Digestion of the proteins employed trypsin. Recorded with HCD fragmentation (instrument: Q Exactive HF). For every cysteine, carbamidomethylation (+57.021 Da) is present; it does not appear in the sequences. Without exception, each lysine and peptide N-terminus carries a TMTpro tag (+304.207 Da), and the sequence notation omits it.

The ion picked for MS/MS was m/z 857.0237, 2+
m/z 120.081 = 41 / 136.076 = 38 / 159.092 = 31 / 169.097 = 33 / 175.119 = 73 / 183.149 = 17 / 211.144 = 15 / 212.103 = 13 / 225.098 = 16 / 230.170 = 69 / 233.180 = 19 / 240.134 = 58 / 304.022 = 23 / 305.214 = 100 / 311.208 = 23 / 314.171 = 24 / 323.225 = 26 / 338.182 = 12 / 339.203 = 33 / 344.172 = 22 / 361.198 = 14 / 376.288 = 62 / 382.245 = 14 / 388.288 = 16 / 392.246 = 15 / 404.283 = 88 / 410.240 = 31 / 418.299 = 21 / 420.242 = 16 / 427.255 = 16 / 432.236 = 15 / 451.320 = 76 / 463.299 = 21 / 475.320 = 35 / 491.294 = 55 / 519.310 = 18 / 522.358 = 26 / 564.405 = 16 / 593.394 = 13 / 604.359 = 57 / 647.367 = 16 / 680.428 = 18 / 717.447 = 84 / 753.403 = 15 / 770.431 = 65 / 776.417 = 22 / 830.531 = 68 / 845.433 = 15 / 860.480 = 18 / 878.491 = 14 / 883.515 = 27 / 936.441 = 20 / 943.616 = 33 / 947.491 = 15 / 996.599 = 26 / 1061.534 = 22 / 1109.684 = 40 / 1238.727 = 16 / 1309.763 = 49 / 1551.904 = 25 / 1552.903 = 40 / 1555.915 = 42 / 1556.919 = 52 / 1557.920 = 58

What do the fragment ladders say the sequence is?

From precursor m/z 857.0237 and charge 2+, the neutral mass comes to 1712.033 Da.

Reading the y ions from the C-terminus, with water plus a proton (19.018) as the start:
y1 175.119: +156.101 = R
y2 361.198: +186.079 = W
y3 432.236: +71.038 = A
y? 770.431: +338.195 = an open gap
y? 883.515: +113.084 = L/I
y? 996.599: +113.084 = L/I
y? 1109.684: +113.085 = L/I
y? 1238.727: +129.043 = E
y? 1309.763: +71.036 = A
Delta mass, final y ion to intact peptide (MH+): 403.28 = V with the terminal +304.21

b ions read from the N-terminal end; the starting point is a proton (1.007):
b1 404.283: +403.276 = V with the terminal +304.21
b2 475.320: +71.037 = A
b3 604.359: +129.039 = E
b4 717.447: +113.088 = L/I
b5 830.531: +113.084 = L/I
b6 943.616: +113.085 = L/I

That gives VAELLL[338.195]AWR; these steps do not settle the rest. I and L are not distinguished.

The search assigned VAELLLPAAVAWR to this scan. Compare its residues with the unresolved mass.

- PAAV: calculated 338.195, observed 338.195
Peptide mass: 1712.031 Da (calculated).

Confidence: 0.99
Identified fragments:
- cleaved tag, 305.214
- b1+, 404.283
- b4+, 717.447
- y1+, 175.119
- b5+, 830.531
- y7+, 770.431
- a1+, 376.288
- internal PAA, 240.134
- b3+, 604.359
- y12+, 1309.763
- y10+, 1109.684
- b2+, 475.320
- b6+, 943.616
- internal PAAV, 339.203
- imm. W, 159.092
- internal PAAVA, 410.240
- y8+, 883.515
- y9+, 996.599
- internal AEL, 314.171
- y2-NH3+, 344.172
- y11+, 1238.727
- internal AELL, 427.255
- y7-NH3+, 753.403
- y3+, 432.236
- y2+, 361.198